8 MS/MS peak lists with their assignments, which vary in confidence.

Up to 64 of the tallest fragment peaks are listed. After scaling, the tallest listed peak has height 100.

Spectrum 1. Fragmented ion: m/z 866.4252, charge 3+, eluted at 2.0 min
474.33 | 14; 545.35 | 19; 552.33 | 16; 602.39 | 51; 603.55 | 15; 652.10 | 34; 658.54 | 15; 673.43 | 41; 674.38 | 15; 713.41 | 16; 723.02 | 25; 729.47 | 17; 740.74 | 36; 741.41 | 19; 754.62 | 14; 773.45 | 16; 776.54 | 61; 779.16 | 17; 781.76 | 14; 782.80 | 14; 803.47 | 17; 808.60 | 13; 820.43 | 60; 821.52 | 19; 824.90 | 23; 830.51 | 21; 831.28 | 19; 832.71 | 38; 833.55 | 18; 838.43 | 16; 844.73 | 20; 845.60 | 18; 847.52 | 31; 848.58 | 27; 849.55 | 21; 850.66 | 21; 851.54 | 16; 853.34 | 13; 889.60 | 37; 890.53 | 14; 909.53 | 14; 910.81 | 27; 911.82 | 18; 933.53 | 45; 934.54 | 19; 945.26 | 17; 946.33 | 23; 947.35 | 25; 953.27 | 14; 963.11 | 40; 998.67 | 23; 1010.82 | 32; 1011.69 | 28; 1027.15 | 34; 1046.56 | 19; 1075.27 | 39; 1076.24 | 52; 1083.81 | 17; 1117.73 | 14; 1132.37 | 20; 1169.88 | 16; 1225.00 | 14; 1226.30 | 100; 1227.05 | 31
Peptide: FPDPAANP[Oxidation]YLC[Carbamidomethyl]FAALLM[Oxidation]AGLDGIK
Estimated probability: 15%
Other possibilities: FPDP[Oxidation]AANPYLC[Carbamidomethyl]FAALLM[Oxidation]AGLDGIK, probability 10%; FP[Oxidation]DPAANPYLC[Carbamidomethyl]FAALLM[Oxidation]AGLDGIK, probability 10%
Peak labels under the best match:
474.33 | 14 "unknown"; 545.35 | 19 "y5"; 552.33 | 16 "unknown"; 602.39 | 51 "y6"; 603.55 | 15 "y6 iso1"; 652.10 | 34 "unknown"; 658.54 | 15 "unknown"; 673.43 | 41 "y7"; 674.38 | 15 "y7 iso1"; 713.41 | 16 "b7"; 723.02 | 25 "unknown"; 729.47 | 17 "unknown"; 740.74 | 36 "b13++"; 741.41 | 19 "unknown"; 754.62 | 14 "unknown"; 773.45 | 16 "unknown"; 776.54 | 61 "b14++"; 779.16 | 17 "unknown"; 781.76 | 14 "unknown"; 782.80 | 14 "unknown"; 803.47 | 17 "unknown"; 808.60 | 13 "unknown"; 820.43 | 60 "y8"; 821.52 | 19 "y8 iso1"; 824.90 | 23 "unknown"; 830.51 | 21 "unknown"; 831.28 | 19 "unknown"; 832.71 | 38 "b15++"; 833.55 | 18 "unknown"; 838.43 | 16 "unknown"; 844.73 | 20 "unknown"; 845.60 | 18 "unknown"; 847.52 | 31 "unknown"; 848.58 | 27 "unknown"; 849.55 | 21 "unknown"; 850.66 | 21 "unknown"; 851.54 | 16 "unknown"; 853.34 | 13 "unknown"; 889.60 | 37 "b16++"; 890.53 | 14 "unknown"; 909.53 | 14 "unknown"; 910.81 | 27 "unknown"; 911.82 | 18 "unknown"; 933.53 | 45 "y9"; 934.54 | 19 "y9 iso1"; 945.26 | 17 "unknown"; 946.33 | 23 "unknown"; 947.35 | 25 "unknown"; 953.27 | 14 "unknown"; 963.11 | 40 "b17++"; 998.67 | 23 "b18++"; 1010.82 | 32 "unknown"; 1011.69 | 28 "unknown"; 1027.15 | 34 "b19++"; 1046.56 | 19 "y10"; 1075.27 | 39 "unknown"; 1076.24 | 52 "unknown"; 1083.81 | 17 "b20++"; 1117.73 | 14 "y11"; 1132.37 | 20 "unknown"; 1169.88 | 16 "b22++"; 1225.00 | 14 "unknown"; 1226.30 | 100 "b23++"; 1227.05 | 31 "unknown"

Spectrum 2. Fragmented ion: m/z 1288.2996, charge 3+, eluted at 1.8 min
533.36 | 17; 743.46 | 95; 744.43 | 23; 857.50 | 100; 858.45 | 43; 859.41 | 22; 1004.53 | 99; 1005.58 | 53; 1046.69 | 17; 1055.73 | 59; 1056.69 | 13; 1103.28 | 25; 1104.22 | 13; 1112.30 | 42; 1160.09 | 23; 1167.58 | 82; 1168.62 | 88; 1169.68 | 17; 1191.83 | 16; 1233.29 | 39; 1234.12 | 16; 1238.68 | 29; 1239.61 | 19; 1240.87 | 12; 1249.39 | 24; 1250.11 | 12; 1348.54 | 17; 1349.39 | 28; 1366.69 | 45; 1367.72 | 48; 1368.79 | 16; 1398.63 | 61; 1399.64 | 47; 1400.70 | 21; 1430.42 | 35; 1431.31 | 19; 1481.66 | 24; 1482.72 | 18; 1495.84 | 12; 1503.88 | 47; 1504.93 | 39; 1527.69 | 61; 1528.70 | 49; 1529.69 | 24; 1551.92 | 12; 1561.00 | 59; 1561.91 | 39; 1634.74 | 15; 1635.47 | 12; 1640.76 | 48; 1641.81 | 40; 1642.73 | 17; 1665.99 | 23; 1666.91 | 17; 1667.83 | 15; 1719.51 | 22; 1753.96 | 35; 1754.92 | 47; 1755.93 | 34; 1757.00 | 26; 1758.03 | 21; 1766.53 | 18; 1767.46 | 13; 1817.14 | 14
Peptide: ALGIAGIFGGEHSGVN[Deamidated]GETQNVLLEC[Carbamidomethyl]AYFNPLSITGR
Estimated probability: 80%
Other possibilities: ALGIAGIFGGEHSGVNGETQ[Deamidated]NVLLEC[Carbamidomethyl]AYFNPLSITGR, probability 5%
Peak labels under the best match:
533.36 | 17 "y5"; 743.46 | 95 "y7 or b8"; 744.43 | 23 "unknown"; 857.50 | 100 "y8 or b10"; 858.45 | 43 "unknown"; 859.41 | 22 "unknown"; 1004.53 | 99 "y9"; 1005.58 | 53 "y9 iso1"; 1046.69 | 17 "b22-H2O++"; 1055.73 | 59 "b22++"; 1056.69 | 13 "unknown"; 1103.28 | 25 "unknown"; 1104.22 | 13 "unknown"; 1112.30 | 42 "b23++"; 1160.09 | 23 "b24-NH3++ or b24-H2O++"; 1167.58 | 82 "y10"; 1168.62 | 88 "b24++"; 1169.68 | 17 "unknown"; 1191.83 | 16 "y21++"; 1233.29 | 39 "b25++"; 1234.12 | 16 "unknown"; 1238.68 | 29 "y11"; 1239.61 | 19 "y11 iso1"; 1240.87 | 12 "unknown"; 1249.39 | 24 "y22++"; 1250.11 | 12 "unknown"; 1348.54 | 17 "b27++"; 1349.39 | 28 "unknown"; 1366.69 | 45 "b15"; 1367.72 | 48 "b15 iso1"; 1368.79 | 16 "unknown"; 1398.63 | 61 "y12"; 1399.64 | 47 "y12 iso1"; 1400.70 | 21 "unknown"; 1430.42 | 35 "b28++"; 1431.31 | 19 "unknown"; 1481.66 | 24 "b16"; 1482.72 | 18 "b16 iso1"; 1495.84 | 12 "unknown"; 1503.88 | 47 "y27++ or b29++"; 1504.93 | 39 "unknown"; 1527.69 | 61 "y13"; 1528.70 | 49 "y13 iso1"; 1529.69 | 24 "unknown"; 1551.92 | 12 "b30-H2O++ or y29-H2O++"; 1561.00 | 59 "y29++ or b30++"; 1561.91 | 39 "unknown"; 1634.74 | 15 "y30++"; 1635.47 | 12 "unknown"; 1640.76 | 48 "y14"; 1641.81 | 40 "y14 iso1"; 1642.73 | 17 "unknown"; 1665.99 | 23 "b32++"; 1666.91 | 17 "unknown"; 1667.83 | 15 "unknown"; 1719.51 | 22 "y32++"; 1753.96 | 35 "y15"; 1754.92 | 47 "y33++"; 1755.93 | 34 "unknown"; 1757.00 | 26 "unknown"; 1758.03 | 21 "unknown"; 1766.53 | 18 "unknown"; 1767.46 | 13 "unknown"; 1817.14 | 14 "unknown"

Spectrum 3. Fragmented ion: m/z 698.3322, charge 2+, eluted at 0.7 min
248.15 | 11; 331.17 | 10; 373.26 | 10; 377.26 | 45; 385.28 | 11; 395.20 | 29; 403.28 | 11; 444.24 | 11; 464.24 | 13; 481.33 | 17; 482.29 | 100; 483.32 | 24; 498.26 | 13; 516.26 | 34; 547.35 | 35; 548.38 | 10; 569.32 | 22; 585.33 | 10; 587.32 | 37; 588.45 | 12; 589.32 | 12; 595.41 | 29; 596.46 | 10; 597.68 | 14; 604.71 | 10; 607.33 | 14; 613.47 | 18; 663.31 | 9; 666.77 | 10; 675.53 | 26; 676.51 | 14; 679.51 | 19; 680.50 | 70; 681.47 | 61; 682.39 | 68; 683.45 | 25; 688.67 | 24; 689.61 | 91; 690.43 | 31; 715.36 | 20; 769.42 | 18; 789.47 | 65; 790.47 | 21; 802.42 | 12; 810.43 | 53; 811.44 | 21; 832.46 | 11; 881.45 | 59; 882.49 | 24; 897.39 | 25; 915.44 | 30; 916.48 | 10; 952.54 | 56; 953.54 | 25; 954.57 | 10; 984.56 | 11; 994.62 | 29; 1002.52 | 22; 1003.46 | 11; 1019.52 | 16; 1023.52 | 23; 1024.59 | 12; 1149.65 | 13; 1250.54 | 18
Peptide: IGSDAYNQGLSE[Methyl]K
Estimated probability: 85%
Peak labels:
248.15 | 11 "unknown"; 331.17 | 10 "unknown"; 373.26 | 10 "b4"; 377.26 | 45 "y3"; 385.28 | 11 "unknown"; 395.20 | 29 "unknown"; 403.28 | 11 "unknown"; 444.24 | 11 "b5"; 464.24 | 13 "unknown"; 481.33 | 17 "unknown"; 482.29 | 100 "unknown"; 483.32 | 24 "unknown"; 498.26 | 13 "unknown"; 516.26 | 34 "unknown"; 547.35 | 35 "y5"; 548.38 | 10 "y5 iso1"; 569.32 | 22 "unknown"; 585.33 | 10 "unknown"; 587.32 | 37 "unknown"; 588.45 | 12 "unknown"; 589.32 | 12 "b6-H2O"; 595.41 | 29 "unknown"; 596.46 | 10 "unknown"; 597.68 | 14 "unknown"; 604.71 | 10 "unknown"; 607.33 | 14 "b6"; 613.47 | 18 "y11++"; 663.31 | 9 "unknown"; 666.77 | 10 "unknown"; 675.53 | 26 "y6"; 676.51 | 14 "y6 iso1"; 679.51 | 19 "unknown"; 680.50 | 70 "unknown"; 681.47 | 61 "unknown"; 682.39 | 68 "unknown"; 683.45 | 25 "unknown"; 688.67 | 24 "unknown"; 689.61 | 91 "p-H2O++"; 690.43 | 31 "unknown"; 715.36 | 20 "unknown"; 769.42 | 18 "unknown"; 789.47 | 65 "y7"; 790.47 | 21 "y7 iso1"; 802.42 | 12 "unknown"; 810.43 | 53 "unknown"; 811.44 | 21 "unknown"; 832.46 | 11 "b8-NH3"; 881.45 | 59 "unknown"; 882.49 | 24 "unknown"; 897.39 | 25 "unknown"; 915.44 | 30 "unknown"; 916.48 | 10 "unknown"; 952.54 | 56 "y8"; 953.54 | 25 "y8 iso1"; 954.57 | 10 "unknown"; 984.56 | 11 "unknown"; 994.62 | 29 "unknown"; 1002.52 | 22 "b10-NH3"; 1003.46 | 11 "b10-NH3 iso1"; 1019.52 | 16 "b10"; 1023.52 | 23 "y9"; 1024.59 | 12 "y9 iso1"; 1149.65 | 13 "unknown"; 1250.54 | 18 "unknown"

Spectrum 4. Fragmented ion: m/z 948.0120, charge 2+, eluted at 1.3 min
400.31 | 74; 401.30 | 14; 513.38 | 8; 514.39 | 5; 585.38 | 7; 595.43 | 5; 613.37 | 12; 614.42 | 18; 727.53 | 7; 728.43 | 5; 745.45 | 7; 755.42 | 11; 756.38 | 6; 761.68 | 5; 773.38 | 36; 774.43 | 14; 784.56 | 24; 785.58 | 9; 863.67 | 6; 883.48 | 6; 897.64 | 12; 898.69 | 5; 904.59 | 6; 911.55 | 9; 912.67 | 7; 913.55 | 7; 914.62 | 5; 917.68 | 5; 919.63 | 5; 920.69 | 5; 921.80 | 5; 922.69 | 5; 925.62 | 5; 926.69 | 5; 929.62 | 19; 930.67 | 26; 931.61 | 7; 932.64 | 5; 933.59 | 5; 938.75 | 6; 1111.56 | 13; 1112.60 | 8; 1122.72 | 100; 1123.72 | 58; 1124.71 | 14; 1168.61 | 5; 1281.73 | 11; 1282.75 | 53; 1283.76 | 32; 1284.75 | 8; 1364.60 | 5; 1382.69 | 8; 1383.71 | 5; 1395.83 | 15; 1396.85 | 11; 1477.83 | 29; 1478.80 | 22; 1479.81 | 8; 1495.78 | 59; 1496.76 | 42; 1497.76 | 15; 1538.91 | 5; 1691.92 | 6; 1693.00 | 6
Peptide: AVGEE[Methyl]LC[Carbamidomethyl]PQLGLTIPVGK
Estimated probability: 65%
Other possibilities: AVGE[Methyl]ELC[Carbamidomethyl]PQLGLTIPVGK, probability 20%
Peak labels under the best match:
400.31 | 74 "y4"; 401.30 | 14 "y4 iso1"; 513.38 | 8 "y5"; 514.39 | 5 "unknown"; 585.38 | 7 "a6"; 595.43 | 5 "b6-H2O"; 613.37 | 12 "b6"; 614.42 | 18 "y6"; 727.53 | 7 "y7"; 728.43 | 5 "unknown"; 745.45 | 7 "a7"; 755.42 | 11 "b7-H2O"; 756.38 | 6 "unknown"; 761.68 | 5 "unknown"; 773.38 | 36 "b7"; 774.43 | 14 "b7 iso1"; 784.56 | 24 "y8"; 785.58 | 9 "y8 iso1"; 863.67 | 6 "unknown"; 883.48 | 6 "unknown"; 897.64 | 12 "y9"; 898.69 | 5 "y9 iso1"; 904.59 | 6 "unknown"; 911.55 | 9 "unknown"; 912.67 | 7 "unknown"; 913.55 | 7 "unknown"; 914.62 | 5 "unknown"; 917.68 | 5 "unknown"; 919.63 | 5 "unknown"; 920.69 | 5 "unknown"; 921.80 | 5 "unknown"; 922.69 | 5 "unknown"; 925.62 | 5 "unknown"; 926.69 | 5 "unknown"; 929.62 | 19 "unknown"; 930.67 | 26 "unknown"; 931.61 | 7 "unknown"; 932.64 | 5 "unknown"; 933.59 | 5 "unknown"; 938.75 | 6 "unknown"; 1111.56 | 13 "b10"; 1112.60 | 8 "b10 iso1"; 1122.72 | 100 "y11"; 1123.72 | 58 "y11 iso1"; 1124.71 | 14 "unknown"; 1168.61 | 5 "b11"; 1281.73 | 11 "b12"; 1282.75 | 53 "y12"; 1283.76 | 32 "y12 iso1"; 1284.75 | 8 "unknown"; 1364.60 | 5 "b13-H2O"; 1382.69 | 8 "b13"; 1383.71 | 5 "b13 iso1"; 1395.83 | 15 "y13"; 1396.85 | 11 "y13 iso1"; 1477.83 | 29 "b14-H2O"; 1478.80 | 22 "unknown"; 1479.81 | 8 "unknown"; 1495.78 | 59 "b14"; 1496.76 | 42 "b14 iso1"; 1497.76 | 15 "unknown"; 1538.91 | 5 "y14"; 1691.92 | 6 "b16"; 1693.00 | 6 "b16 iso1"

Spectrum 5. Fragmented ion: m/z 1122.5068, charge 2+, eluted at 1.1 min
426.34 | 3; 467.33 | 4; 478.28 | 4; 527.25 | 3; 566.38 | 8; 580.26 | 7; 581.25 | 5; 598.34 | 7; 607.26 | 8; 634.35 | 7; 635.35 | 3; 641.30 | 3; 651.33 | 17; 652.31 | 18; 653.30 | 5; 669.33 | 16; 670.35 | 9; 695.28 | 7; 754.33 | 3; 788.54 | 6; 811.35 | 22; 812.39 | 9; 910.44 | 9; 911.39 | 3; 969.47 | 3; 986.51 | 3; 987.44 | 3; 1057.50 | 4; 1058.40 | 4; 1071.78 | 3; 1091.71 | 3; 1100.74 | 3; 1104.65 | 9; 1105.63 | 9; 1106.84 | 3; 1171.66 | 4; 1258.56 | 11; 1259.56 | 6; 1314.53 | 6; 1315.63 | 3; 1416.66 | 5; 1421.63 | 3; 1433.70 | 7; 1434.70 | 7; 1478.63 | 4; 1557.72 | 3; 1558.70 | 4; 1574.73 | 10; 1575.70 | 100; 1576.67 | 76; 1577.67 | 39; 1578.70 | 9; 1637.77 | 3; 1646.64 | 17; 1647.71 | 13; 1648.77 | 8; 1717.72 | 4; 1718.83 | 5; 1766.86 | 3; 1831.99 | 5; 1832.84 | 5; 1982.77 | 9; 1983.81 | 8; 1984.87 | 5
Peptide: TPDVNAAPGYSNFVGFETN[Deamidated]SR
Estimated probability: 95%
Peak labels:
426.34 | 3 "unknown"; 467.33 | 4 "unknown"; 478.28 | 4 "y4"; 527.25 | 3 "b5"; 566.38 | 8 "unknown"; 580.26 | 7 "b6-H2O"; 581.25 | 5 "unknown"; 598.34 | 7 "b6"; 607.26 | 8 "y5"; 634.35 | 7 "unknown"; 635.35 | 3 "unknown"; 641.30 | 3 "a7"; 651.33 | 17 "b7-H2O"; 652.31 | 18 "b7-NH3"; 653.30 | 5 "b7-NH3 iso1"; 669.33 | 16 "b7"; 670.35 | 9 "b7 iso1"; 695.28 | 7 "unknown"; 754.33 | 3 "y6"; 788.54 | 6 "y14++"; 811.35 | 22 "y7"; 812.39 | 9 "y7 iso1"; 910.44 | 9 "y8"; 911.39 | 3 "y8 iso1"; 969.47 | 3 "b10-NH3"; 986.51 | 3 "b10"; 987.44 | 3 "unknown"; 1057.50 | 4 "y9"; 1058.40 | 4 "unknown"; 1071.78 | 3 "unknown"; 1091.71 | 3 "unknown"; 1100.74 | 3 "unknown"; 1104.65 | 9 "unknown"; 1105.63 | 9 "unknown"; 1106.84 | 3 "unknown"; 1171.66 | 4 "y10"; 1258.56 | 11 "y11"; 1259.56 | 6 "y11 iso1"; 1314.53 | 6 "unknown"; 1315.63 | 3 "unknown"; 1416.66 | 5 "b14-NH3"; 1421.63 | 3 "y12"; 1433.70 | 7 "b14"; 1434.70 | 7 "b14 iso1"; 1478.63 | 4 "y13"; 1557.72 | 3 "y14-H2O"; 1558.70 | 4 "y14-NH3"; 1574.73 | 10 "unknown"; 1575.70 | 100 "y14"; 1576.67 | 76 "y14 iso1"; 1577.67 | 39 "unknown"; 1578.70 | 9 "unknown"; 1637.77 | 3 "b16"; 1646.64 | 17 "y15"; 1647.71 | 13 "y15 iso1"; 1648.77 | 8 "unknown"; 1717.72 | 4 "y16"; 1718.83 | 5 "y16 iso1"; 1766.86 | 3 "b17"; 1831.99 | 5 "unknown"; 1832.84 | 5 "unknown"; 1982.77 | 9 "b19"; 1983.81 | 8 "b19 iso1"; 1984.87 | 5 "unknown"

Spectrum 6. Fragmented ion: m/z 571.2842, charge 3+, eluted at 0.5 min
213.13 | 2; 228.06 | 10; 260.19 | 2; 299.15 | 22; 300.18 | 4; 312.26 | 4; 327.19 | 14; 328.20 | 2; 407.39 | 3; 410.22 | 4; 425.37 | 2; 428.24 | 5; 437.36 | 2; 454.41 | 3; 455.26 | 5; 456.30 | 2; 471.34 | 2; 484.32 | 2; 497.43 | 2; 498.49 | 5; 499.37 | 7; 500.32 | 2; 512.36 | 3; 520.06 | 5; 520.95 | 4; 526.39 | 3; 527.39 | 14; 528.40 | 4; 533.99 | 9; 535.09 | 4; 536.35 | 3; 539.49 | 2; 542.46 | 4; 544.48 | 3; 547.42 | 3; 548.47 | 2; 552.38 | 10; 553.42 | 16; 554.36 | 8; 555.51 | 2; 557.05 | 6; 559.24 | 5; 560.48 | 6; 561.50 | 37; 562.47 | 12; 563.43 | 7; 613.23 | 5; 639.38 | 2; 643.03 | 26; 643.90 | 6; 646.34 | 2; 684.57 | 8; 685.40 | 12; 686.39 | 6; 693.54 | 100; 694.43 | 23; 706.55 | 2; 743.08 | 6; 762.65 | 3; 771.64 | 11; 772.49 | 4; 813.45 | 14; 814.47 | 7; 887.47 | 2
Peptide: [Delta:H(2)C(2)]-SGGVTFAARPQDHSQK
Estimated probability: 85%
Peak labels:
213.13 | 2 "unknown"; 228.06 | 10 "b3"; 260.19 | 2 "unknown"; 299.15 | 22 "a4"; 300.18 | 4 "unknown"; 312.26 | 4 "unknown"; 327.19 | 14 "b4"; 328.20 | 2 "unknown"; 407.39 | 3 "unknown"; 410.22 | 4 "unknown"; 425.37 | 2 "unknown"; 428.24 | 5 "b5"; 437.36 | 2 "unknown"; 454.41 | 3 "unknown"; 455.26 | 5 "unknown"; 456.30 | 2 "unknown"; 471.34 | 2 "unknown"; 484.32 | 2 "unknown"; 497.43 | 2 "unknown"; 498.49 | 5 "unknown"; 499.37 | 7 "y4"; 500.32 | 2 "y4 iso1"; 512.36 | 3 "unknown"; 520.06 | 5 "unknown"; 520.95 | 4 "unknown"; 526.39 | 3 "unknown"; 527.39 | 14 "unknown"; 528.40 | 4 "unknown"; 533.99 | 9 "y9++"; 535.09 | 4 "unknown"; 536.35 | 3 "unknown"; 539.49 | 2 "unknown"; 542.46 | 4 "unknown"; 544.48 | 3 "unknown"; 547.42 | 3 "unknown"; 548.47 | 2 "unknown"; 552.38 | 10 "unknown"; 553.42 | 16 "unknown"; 554.36 | 8 "unknown"; 555.51 | 2 "unknown"; 557.05 | 6 "unknown"; 559.24 | 5 "unknown"; 560.48 | 6 "unknown"; 561.50 | 37 "unknown"; 562.47 | 12 "unknown"; 563.43 | 7 "unknown"; 613.23 | 5 "unknown"; 639.38 | 2 "unknown"; 643.03 | 26 "y11++"; 643.90 | 6 "unknown"; 646.34 | 2 "b7"; 684.57 | 8 "unknown"; 685.40 | 12 "unknown"; 686.39 | 6 "unknown"; 693.54 | 100 "y12++"; 694.43 | 23 "unknown"; 706.55 | 2 "unknown"; 743.08 | 6 "unknown"; 762.65 | 3 "unknown"; 771.64 | 11 "y14++"; 772.49 | 4 "unknown"; 813.45 | 14 "unknown"; 814.47 | 7 "unknown"; 887.47 | 2 "unknown"

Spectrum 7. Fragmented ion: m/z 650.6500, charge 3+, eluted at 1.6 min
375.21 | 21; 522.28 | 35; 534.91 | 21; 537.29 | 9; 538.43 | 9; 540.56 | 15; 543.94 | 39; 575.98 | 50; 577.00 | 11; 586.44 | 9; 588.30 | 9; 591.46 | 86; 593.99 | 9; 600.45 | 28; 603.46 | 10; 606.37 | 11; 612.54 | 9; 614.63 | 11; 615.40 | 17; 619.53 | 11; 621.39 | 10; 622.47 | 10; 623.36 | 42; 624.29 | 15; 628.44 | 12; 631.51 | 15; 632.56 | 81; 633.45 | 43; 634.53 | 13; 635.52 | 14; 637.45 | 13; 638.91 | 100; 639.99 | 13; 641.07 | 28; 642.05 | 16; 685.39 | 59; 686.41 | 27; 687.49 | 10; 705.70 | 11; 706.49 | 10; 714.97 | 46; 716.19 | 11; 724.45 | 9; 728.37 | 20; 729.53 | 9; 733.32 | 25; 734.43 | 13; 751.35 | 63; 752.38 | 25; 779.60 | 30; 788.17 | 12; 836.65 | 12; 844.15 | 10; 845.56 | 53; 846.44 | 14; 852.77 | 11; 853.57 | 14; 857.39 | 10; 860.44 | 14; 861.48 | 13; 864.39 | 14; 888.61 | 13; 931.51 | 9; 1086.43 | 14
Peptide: [Acetyl]-LSDQEIEQTLQTFEAR
Estimated probability: 55%
Peak labels:
375.21 | 21 "y3"; 522.28 | 35 "y4"; 534.91 | 21 "unknown"; 537.29 | 9 "unknown"; 538.43 | 9 "unknown"; 540.56 | 15 "unknown"; 543.94 | 39 "b9++"; 575.98 | 50 "unknown"; 577.00 | 11 "unknown"; 586.44 | 9 "unknown"; 588.30 | 9 "unknown"; 591.46 | 86 "b10-H2O++"; 593.99 | 9 "unknown"; 600.45 | 28 "b10++"; 603.46 | 10 "unknown"; 606.37 | 11 "unknown"; 612.54 | 9 "unknown"; 614.63 | 11 "unknown"; 615.40 | 17 "unknown"; 619.53 | 11 "unknown"; 621.39 | 10 "unknown"; 622.47 | 10 "unknown"; 623.36 | 42 "y5"; 624.29 | 15 "y5 iso1"; 628.44 | 12 "unknown"; 631.51 | 15 "unknown"; 632.56 | 81 "unknown"; 633.45 | 43 "unknown"; 634.53 | 13 "unknown"; 635.52 | 14 "unknown"; 637.45 | 13 "unknown"; 638.91 | 100 "unknown"; 639.99 | 13 "unknown"; 641.07 | 28 "unknown"; 642.05 | 16 "unknown"; 685.39 | 59 "unknown"; 686.41 | 27 "unknown"; 687.49 | 10 "unknown"; 705.70 | 11 "unknown"; 706.49 | 10 "unknown"; 714.97 | 46 "b12++"; 716.19 | 11 "unknown"; 724.45 | 9 "unknown"; 728.37 | 20 "b6"; 729.53 | 9 "b6 iso1"; 733.32 | 25 "unknown"; 734.43 | 13 "unknown"; 751.35 | 63 "y6"; 752.38 | 25 "y6 iso1"; 779.60 | 30 "unknown"; 788.17 | 12 "unknown"; 836.65 | 12 "unknown"; 844.15 | 10 "unknown"; 845.56 | 53 "unknown"; 846.44 | 14 "unknown"; 852.77 | 11 "unknown"; 853.57 | 14 "unknown"; 857.39 | 10 "b7"; 860.44 | 14 "unknown"; 861.48 | 13 "unknown"; 864.39 | 14 "y7"; 888.61 | 13 "b15++"; 931.51 | 9 "unknown"; 1086.43 | 14 "b9"

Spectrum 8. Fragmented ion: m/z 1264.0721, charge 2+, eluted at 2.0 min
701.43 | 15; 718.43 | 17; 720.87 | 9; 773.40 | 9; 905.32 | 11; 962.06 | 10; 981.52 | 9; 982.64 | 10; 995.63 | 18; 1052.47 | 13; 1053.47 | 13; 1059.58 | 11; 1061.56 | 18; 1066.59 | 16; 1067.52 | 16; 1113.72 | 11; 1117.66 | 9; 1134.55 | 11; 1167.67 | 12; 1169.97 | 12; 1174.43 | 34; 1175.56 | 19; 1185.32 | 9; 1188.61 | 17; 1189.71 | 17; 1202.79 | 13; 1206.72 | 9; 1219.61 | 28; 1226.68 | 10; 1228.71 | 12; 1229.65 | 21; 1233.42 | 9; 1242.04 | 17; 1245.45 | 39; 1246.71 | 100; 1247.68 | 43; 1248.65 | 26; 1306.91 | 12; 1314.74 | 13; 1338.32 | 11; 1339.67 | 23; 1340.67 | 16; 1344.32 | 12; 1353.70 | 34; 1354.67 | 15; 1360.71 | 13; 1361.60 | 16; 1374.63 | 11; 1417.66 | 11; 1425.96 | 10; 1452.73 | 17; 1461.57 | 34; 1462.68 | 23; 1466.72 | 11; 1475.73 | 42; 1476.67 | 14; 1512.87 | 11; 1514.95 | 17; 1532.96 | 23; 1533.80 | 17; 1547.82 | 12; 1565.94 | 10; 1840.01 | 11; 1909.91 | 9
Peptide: ASDESELESLLDATAYE[Methyl]ALLEDE
Estimated probability: 30%
Peak labels:
701.43 | 15 "unknown"; 718.43 | 17 "unknown"; 720.87 | 9 "unknown"; 773.40 | 9 "unknown"; 905.32 | 11 "unknown"; 962.06 | 10 "unknown"; 981.52 | 9 "unknown"; 982.64 | 10 "unknown"; 995.63 | 18 "y8"; 1052.47 | 13 "unknown"; 1053.47 | 13 "unknown"; 1059.58 | 11 "unknown"; 1061.56 | 18 "b10"; 1066.59 | 16 "y9"; 1067.52 | 16 "unknown"; 1113.72 | 11 "unknown"; 1117.66 | 9 "unknown"; 1134.55 | 11 "unknown"; 1167.67 | 12 "y10"; 1169.97 | 12 "unknown"; 1174.43 | 34 "b11"; 1175.56 | 19 "b11 iso1"; 1185.32 | 9 "unknown"; 1188.61 | 17 "unknown"; 1189.71 | 17 "unknown"; 1202.79 | 13 "unknown"; 1206.72 | 9 "unknown"; 1219.61 | 28 "unknown"; 1226.68 | 10 "unknown"; 1228.71 | 12 "unknown"; 1229.65 | 21 "unknown"; 1233.42 | 9 "unknown"; 1242.04 | 17 "unknown"; 1245.45 | 39 "unknown"; 1246.71 | 100 "unknown"; 1247.68 | 43 "unknown"; 1248.65 | 26 "unknown"; 1306.91 | 12 "unknown"; 1314.74 | 13 "unknown"; 1338.32 | 11 "unknown"; 1339.67 | 23 "unknown"; 1340.67 | 16 "unknown"; 1344.32 | 12 "unknown"; 1353.70 | 34 "y12"; 1354.67 | 15 "y12 iso1"; 1360.71 | 13 "b13"; 1361.60 | 16 "unknown"; 1374.63 | 11 "unknown"; 1417.66 | 11 "unknown"; 1425.96 | 10 "unknown"; 1452.73 | 17 "unknown"; 1461.57 | 34 "b14"; 1462.68 | 23 "b14 iso1"; 1466.72 | 11 "y13"; 1475.73 | 42 "unknown"; 1476.67 | 14 "unknown"; 1512.87 | 11 "unknown"; 1514.95 | 17 "unknown"; 1532.96 | 23 "b15"; 1533.80 | 17 "b15 iso1"; 1547.82 | 12 "unknown"; 1565.94 | 10 "unknown"; 1840.01 | 11 "unknown"; 1909.91 | 9 "b18"

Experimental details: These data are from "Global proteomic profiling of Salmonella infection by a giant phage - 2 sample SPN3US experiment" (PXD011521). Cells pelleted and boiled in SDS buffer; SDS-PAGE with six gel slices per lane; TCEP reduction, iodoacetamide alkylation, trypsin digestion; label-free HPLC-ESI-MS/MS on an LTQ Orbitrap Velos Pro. Proteins were digested with trypsin. The spectra were recorded on LTQ Orbitrap Velos. Fragment masses are of low resolution, good to about 0.5 m/z.